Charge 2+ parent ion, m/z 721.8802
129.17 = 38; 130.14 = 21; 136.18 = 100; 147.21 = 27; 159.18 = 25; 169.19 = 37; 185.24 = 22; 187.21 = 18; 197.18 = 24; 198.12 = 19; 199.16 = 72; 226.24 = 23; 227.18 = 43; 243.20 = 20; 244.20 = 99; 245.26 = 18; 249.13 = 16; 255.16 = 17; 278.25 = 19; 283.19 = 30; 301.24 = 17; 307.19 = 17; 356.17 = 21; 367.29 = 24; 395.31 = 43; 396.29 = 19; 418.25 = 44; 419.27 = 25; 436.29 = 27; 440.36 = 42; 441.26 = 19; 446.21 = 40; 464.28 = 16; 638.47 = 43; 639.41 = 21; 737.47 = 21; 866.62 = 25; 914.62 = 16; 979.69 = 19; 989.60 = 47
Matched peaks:
- 147.21: y1 +K
- 440.36: y4 +PVP
- 638.47: y6 +PT
- 737.47: y7 +V
- 866.62: y8 +E
- 979.69: y9 +I
- 187.21: b2 +EG
- 301.24: b4 +GG
- 464.28: b5 +Y
- 129.17: y1-H2O
- 169.19: b2-H2O
- 283.19: b4-H2O
- 446.21: b5-H2O
- 159.18: a2
- 436.29: a5
- 226.24: y2-H2O or b3-H2O
- 244.20: y2 or b3
- 136.18: immonium Y
- 639.41: y6+i
Proposed sequence: EGGGYIEVPTPVPK
Conf.: high, 99%
Competing matches: n/a
Mods: none
Formula: C66H103N15O21
Precursor mass error: +0.4 ppm
Matched intensity: 54%
Bond coverage: 8 of 13
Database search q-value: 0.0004
From protein: Uncharacterized protein LOC551432 isoform X1 (LOC551432, A0A7M7M0T7)
Taxon: Apis mellifera
Neutral mass: 1441.746 Da

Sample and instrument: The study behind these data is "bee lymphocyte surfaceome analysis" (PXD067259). The sample analysed here came from Apis mellifera. Sample conditions: material: hemocytes; extract: cell-surface tryptic shaving peptides. The protein sample was treated with trypsin for digestion. Instrument = Orbitrap Exploris 240; fragmentation = HCD. Expect fragment mass errors of up to 0.5 m/z.